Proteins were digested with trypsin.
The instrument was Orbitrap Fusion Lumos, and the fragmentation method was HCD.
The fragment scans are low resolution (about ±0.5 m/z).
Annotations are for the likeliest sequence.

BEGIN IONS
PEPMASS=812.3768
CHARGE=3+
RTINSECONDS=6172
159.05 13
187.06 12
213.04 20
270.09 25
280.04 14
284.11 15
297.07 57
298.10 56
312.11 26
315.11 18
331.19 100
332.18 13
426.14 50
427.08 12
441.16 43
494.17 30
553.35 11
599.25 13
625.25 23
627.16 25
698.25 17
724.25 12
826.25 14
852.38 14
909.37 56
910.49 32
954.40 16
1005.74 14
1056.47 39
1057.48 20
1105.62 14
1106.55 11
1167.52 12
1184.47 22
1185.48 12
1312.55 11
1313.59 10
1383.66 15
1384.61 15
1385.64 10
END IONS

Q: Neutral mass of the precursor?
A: Neutral mass = 3 × (m/z − 1.00728) = 2434.109 Da.

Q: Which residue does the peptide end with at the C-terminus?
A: Lysine, K.

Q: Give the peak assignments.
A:
y(3) 331.19
y(4) 494.17
y(5) 625.25
y(6) 724.25
y(8) 852.38
y(9) 909.37
y(10) 1056.47
y(11) 1184.47
y(12) 1312.55
y(13) 1383.66
y(18)++ 1005.74
b(3) 426.14
y(11)-NH3 1167.52
b(2)-H2O 280.04
a(2) 270.09
W immonium 159.05
b(3) 13C 427.08
y(9) 13C 910.49
y(10) 13C 1057.48
y(11) 13C 1185.48
y(12) 13C 1313.59
y(13) 13C 1384.61

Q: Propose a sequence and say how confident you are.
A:
* (pyro)-QWQPDVEWAQQFGGAVMYPSK [99%]

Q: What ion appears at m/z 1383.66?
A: The signal at m/z 1383.66 is annotated y(13): the last 13 residues (AQQFGGAVMYPSK), charge 1+.

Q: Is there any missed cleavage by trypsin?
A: There are none.